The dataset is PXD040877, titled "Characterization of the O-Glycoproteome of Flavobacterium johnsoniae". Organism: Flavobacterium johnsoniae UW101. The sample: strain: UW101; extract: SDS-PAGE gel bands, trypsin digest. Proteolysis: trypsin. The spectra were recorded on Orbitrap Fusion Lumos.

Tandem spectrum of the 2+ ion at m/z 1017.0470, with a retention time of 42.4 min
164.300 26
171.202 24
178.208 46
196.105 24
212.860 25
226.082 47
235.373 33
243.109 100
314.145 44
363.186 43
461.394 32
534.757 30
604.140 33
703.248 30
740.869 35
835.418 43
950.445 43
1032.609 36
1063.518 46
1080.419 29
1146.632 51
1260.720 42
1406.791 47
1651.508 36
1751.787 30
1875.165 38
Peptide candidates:
* NQAEALFLDKNISLISEK (90%)
Mods: none
Calculated mass: 2032.0841 Da
Mass error: -2.3 ppm
Share of listed intensity explained: 33%
Bond coverage: 5 of 17
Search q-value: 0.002
Source protein: Outer membrane efflux protein (Fjoh_4293, A5FBX4)
Residues: 16-33
Peak assignments:
164.300 26 unknown
171.202 24 unknown
178.208 46 unknown
196.105 24 unknown
212.860 25 unknown
226.082 47 b2-NH3
235.373 33 unknown
243.109 100 b2
314.145 44 b3
363.186 43 y3
461.394 32 unknown
534.757 30 unknown
604.140 33 unknown
703.248 30 unknown
740.869 35 unknown
835.418 43 unknown
950.445 43 unknown
1032.609 36 unknown
1063.518 46 unknown
1080.419 29 unknown
1146.632 51 y10
1260.720 42 unknown
1406.791 47 y12
1651.508 36 unknown
1751.787 30 unknown
1875.165 38 unknown